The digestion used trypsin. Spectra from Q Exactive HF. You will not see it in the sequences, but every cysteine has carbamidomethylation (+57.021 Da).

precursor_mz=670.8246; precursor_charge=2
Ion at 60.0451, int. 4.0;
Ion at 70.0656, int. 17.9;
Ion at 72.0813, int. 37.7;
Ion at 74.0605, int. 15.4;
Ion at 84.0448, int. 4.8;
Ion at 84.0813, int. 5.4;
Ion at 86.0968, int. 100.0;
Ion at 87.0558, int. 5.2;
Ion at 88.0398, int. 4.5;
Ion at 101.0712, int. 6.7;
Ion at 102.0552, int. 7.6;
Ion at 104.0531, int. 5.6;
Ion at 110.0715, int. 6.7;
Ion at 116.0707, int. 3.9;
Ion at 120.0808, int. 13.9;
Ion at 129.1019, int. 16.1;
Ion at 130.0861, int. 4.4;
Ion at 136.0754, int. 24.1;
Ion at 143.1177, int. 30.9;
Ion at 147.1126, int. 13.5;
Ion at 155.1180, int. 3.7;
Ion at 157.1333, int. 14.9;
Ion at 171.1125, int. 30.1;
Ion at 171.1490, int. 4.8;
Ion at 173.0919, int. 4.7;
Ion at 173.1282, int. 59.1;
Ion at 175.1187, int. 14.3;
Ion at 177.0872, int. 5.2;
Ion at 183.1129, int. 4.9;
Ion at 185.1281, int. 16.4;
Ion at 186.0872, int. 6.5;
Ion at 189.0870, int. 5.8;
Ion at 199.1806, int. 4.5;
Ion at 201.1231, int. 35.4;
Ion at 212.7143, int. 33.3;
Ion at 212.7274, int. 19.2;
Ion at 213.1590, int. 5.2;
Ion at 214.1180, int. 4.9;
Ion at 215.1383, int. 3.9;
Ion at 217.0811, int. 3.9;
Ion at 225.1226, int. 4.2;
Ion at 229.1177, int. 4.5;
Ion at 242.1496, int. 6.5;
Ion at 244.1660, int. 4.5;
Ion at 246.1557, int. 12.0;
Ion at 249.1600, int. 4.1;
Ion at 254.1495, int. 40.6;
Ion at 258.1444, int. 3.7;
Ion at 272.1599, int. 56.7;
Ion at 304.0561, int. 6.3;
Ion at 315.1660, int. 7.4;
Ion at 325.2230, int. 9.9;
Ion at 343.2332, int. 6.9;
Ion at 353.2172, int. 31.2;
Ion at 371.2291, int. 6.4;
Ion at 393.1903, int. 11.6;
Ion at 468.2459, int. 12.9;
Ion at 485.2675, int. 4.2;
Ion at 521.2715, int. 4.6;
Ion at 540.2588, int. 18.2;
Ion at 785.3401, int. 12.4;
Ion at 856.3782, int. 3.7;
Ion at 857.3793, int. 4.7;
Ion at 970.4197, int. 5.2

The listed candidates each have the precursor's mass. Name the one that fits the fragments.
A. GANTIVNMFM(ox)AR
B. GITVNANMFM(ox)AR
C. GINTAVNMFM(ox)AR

Answer: B

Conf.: 99%
Peak identities:
72.0813	immonium V
74.0605	immonium T
86.0968	immonium L/I
87.0558	immonium N
104.0531	immonium M
120.0808	immonium F
143.1177	a2
171.1125	b2
173.1282	int(TV-CO)
175.1187	y1
183.1129	int(TV-H2O)
186.0872	int(NA)
201.1231	int(TV)
214.1180	int(VN)
215.1383	int(IT)
244.1660	a3
246.1557	y2
254.1495	b3-H2O
272.1599	b3
315.1660	int(TVN)
343.2332	a4
353.2172	b4-H2O
371.2291	b4
393.1903	y3
468.2459	b5-NH3
485.2675	b5
540.2588	y4
785.3401	y6
856.3782	y7
970.4197	y8